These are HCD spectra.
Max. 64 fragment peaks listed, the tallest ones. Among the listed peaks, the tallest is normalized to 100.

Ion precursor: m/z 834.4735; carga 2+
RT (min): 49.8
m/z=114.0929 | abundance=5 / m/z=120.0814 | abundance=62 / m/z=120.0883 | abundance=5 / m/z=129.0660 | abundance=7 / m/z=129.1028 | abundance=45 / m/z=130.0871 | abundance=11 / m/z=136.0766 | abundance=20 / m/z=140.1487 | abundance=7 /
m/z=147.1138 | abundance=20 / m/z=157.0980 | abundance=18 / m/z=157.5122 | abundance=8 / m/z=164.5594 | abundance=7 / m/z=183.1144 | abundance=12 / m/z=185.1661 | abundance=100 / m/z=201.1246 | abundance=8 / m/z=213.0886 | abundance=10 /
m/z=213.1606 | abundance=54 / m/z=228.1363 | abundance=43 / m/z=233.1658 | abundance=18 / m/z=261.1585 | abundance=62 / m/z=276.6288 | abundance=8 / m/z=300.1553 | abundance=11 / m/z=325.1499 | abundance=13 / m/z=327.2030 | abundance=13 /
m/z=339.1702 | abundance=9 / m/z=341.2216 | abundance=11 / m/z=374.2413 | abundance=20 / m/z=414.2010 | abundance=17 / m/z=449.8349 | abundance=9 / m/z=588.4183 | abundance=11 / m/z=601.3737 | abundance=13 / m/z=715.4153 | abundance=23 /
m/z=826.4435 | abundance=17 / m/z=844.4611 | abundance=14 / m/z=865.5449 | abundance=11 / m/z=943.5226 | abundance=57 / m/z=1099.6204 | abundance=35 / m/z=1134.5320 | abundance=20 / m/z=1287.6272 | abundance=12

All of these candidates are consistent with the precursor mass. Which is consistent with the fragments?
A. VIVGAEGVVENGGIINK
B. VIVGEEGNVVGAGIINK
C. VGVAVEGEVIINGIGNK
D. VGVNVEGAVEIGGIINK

A, sequence VIVGAEGVVENGGIINK. The number of matched b and y ions is 9 for A, 4 for B, 5 for C and 5 for D.

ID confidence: 0.99
Annotation: GA internal at 129.0660 | y1-H2O at 129.1028 | y1-NH3 at 130.0871 | y1 at 147.1138 | VG internal at 157.0980 | a2 at 185.1661 | b2 at 213.1606 | IN internal at 228.1363 | y2 at 261.1585 | IIN internal at 341.2216 | y3 at 374.2413 | y6 at 601.3737 | y7 at 715.4153 | y8-H2O at 826.4435 | y8 at 844.4611 | y9 at 943.5226 | y11 at 1099.6204